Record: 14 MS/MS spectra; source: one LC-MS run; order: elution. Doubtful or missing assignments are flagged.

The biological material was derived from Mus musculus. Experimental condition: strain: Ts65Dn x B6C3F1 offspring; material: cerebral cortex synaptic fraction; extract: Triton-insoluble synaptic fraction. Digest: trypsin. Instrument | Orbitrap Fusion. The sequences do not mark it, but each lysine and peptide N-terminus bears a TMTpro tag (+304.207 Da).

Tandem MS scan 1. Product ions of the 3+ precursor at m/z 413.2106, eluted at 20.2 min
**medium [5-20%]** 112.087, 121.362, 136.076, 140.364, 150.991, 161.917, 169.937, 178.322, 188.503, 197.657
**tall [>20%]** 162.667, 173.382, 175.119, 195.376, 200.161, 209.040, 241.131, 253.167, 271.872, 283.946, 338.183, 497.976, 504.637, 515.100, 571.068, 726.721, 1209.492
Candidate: unassigned

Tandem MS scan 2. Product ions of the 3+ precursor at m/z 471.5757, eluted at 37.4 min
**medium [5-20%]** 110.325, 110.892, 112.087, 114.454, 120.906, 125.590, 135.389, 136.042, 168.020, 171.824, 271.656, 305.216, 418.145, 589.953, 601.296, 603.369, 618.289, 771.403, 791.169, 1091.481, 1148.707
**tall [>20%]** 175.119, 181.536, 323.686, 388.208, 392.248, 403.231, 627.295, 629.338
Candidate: SMDESRLDR (prob. 0.85)
Share of listed intensity explained: 49%
What each peak is: 112.087 (immonium R-NH3); 175.119 (y1); 271.656 (y4-NH3²⁺); 305.216 (intact tag); 323.686 (y5²⁺); 388.208 (y6²⁺); 392.248 (b1); 403.231 (y3); 629.338 (y5-NH3)

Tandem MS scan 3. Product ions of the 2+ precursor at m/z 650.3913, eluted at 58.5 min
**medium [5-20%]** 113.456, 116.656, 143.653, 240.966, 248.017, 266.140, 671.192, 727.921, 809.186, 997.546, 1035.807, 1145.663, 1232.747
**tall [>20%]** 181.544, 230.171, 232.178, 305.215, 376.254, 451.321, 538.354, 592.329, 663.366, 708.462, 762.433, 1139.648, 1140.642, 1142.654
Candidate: ATDAVSK (prob. 0.80)
What each peak is: 305.215 (intact tag); 376.254 (b1); 451.321 (y1); 538.354 (y2); 592.329 (b3); 663.366 (b4); 708.462 (y4); 762.433 (b5)

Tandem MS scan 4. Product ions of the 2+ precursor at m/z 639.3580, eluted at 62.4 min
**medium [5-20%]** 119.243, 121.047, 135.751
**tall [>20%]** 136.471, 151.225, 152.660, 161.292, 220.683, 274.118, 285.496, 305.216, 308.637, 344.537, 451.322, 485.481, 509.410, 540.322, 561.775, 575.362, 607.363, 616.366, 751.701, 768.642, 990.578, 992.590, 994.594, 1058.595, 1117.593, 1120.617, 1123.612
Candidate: unidentified

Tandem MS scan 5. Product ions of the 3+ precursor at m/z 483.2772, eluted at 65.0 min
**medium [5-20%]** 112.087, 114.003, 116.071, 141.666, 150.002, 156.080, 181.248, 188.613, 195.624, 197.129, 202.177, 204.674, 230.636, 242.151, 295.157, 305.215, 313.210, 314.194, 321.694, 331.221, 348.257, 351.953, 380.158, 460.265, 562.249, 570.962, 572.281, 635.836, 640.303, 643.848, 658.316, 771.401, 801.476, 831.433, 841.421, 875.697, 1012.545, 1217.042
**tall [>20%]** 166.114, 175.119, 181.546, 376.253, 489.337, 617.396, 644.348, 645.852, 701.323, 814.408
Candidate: ALQLEEERR (prob. 0.95)
Share of listed intensity explained: 61%
What each peak is: 112.087 (immonium R-NH3); 166.114 (y2²⁺); 175.119 (y1); 230.636 (y3²⁺); 242.151 (LQ internal); 295.157 (y4²⁺); 305.215 (intact tag); 313.210 (y2-H2O); 314.194 (y2-NH3); 331.221 (y2); 348.257 (a1); 376.253 (b1); 460.265 (y3); 489.337 (b2); 572.281 (y4-NH3); 617.396 (b3); 701.323 (y5-NH3); 814.408 (y6-NH3); 831.433 (y6)

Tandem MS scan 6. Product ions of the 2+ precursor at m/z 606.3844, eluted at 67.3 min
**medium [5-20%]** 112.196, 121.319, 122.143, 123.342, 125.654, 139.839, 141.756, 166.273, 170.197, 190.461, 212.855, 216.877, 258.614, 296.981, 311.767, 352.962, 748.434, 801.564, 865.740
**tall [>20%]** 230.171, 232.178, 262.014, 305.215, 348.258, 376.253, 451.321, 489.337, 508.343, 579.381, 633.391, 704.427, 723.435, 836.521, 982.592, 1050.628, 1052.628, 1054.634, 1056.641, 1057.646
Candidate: ALGSAGK (prob. 0.70)
What each peak is: 305.215 (intact tag); 348.258 (a1); 376.253 (b1); 451.321 (y1); 489.337 (b2); 508.343 (y2); 579.381 (y3); 633.391 (b4); 704.427 (b5); 723.435 (y5); 836.521 (y6)

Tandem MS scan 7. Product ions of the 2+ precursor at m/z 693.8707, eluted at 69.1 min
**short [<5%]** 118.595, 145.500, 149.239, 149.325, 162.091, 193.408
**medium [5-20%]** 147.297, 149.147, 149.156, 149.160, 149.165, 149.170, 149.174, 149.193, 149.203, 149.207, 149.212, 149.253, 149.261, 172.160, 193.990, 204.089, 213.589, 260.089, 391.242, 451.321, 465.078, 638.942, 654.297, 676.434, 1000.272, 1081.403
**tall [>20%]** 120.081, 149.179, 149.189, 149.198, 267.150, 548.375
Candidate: unassigned

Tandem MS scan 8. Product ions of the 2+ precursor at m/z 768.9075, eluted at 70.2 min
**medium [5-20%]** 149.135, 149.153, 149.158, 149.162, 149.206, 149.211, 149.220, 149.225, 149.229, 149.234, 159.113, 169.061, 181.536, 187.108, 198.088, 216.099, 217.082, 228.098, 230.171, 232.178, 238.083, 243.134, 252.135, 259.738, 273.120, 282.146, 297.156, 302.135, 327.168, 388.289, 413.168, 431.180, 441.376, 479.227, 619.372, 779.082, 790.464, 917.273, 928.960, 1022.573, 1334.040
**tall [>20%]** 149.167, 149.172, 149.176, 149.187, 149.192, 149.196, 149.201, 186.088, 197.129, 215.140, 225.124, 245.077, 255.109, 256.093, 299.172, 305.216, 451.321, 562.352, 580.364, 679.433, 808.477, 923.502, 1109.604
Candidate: unassigned

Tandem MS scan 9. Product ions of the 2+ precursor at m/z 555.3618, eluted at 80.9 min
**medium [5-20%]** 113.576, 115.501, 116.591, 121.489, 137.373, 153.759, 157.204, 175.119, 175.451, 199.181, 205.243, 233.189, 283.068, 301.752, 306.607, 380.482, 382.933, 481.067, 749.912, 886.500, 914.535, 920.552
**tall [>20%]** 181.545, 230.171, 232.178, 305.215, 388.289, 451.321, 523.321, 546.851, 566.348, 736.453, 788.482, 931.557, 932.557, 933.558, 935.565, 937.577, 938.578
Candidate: no reliable match

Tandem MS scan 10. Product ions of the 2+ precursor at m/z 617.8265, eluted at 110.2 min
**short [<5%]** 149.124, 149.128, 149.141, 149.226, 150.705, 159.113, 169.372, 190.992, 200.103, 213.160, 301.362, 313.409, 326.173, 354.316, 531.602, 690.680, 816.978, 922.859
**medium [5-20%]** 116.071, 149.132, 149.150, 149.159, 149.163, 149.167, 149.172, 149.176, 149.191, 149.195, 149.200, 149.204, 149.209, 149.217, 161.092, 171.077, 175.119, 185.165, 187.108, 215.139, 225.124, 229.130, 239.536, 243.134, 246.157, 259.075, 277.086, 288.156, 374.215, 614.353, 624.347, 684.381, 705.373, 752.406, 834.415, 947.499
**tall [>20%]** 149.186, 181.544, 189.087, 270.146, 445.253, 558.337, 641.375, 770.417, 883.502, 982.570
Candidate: unknown

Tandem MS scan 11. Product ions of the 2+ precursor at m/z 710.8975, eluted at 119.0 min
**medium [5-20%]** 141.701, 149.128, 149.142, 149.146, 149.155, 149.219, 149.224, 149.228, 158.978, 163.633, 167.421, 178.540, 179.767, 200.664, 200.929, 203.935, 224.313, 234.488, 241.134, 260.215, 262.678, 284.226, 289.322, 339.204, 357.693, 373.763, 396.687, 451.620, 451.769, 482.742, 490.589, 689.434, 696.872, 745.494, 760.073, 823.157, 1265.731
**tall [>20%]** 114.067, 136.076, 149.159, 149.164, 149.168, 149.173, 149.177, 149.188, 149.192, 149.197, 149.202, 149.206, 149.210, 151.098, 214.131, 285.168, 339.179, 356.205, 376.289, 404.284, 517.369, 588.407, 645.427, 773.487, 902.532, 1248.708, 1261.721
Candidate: unassigned

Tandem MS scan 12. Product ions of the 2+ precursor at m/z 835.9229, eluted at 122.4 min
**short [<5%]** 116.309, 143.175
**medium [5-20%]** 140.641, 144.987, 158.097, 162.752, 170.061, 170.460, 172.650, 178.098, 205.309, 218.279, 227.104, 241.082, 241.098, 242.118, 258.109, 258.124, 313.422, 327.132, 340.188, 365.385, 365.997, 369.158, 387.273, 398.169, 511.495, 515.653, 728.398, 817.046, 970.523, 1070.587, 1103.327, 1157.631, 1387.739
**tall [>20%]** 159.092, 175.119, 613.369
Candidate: none found

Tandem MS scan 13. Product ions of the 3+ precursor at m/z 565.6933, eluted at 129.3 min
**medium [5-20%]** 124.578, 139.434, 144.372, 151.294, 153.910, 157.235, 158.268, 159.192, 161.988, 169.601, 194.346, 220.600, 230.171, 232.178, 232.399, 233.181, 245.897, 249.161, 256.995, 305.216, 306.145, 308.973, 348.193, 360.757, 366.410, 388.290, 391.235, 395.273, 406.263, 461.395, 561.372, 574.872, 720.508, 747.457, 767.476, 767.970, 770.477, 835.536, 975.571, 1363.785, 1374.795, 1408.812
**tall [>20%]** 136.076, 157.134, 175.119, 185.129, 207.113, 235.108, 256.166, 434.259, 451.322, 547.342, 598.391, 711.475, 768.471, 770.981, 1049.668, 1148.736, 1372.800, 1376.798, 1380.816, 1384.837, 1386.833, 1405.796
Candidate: EIVTLDKLR (prob. 0.90)
Share of listed intensity explained: 20%
What each peak is: 175.119 (y1); 305.216 (intact tag); 360.757 (y3²⁺); 406.263 (a1); 434.259 (b1); 547.342 (b2); 574.872 (y7²⁺); 720.508 (y3); 747.457 (b4); 835.536 (y4); 975.571 (b6); 1049.668 (y6); 1148.736 (y7)

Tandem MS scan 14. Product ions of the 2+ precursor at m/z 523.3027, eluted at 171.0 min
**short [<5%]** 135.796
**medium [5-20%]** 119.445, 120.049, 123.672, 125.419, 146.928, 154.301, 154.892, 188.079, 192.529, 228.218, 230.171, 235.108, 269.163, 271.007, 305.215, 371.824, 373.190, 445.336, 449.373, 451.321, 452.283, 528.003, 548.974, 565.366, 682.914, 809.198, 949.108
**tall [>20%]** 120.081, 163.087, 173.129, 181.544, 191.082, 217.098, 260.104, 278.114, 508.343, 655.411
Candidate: not identified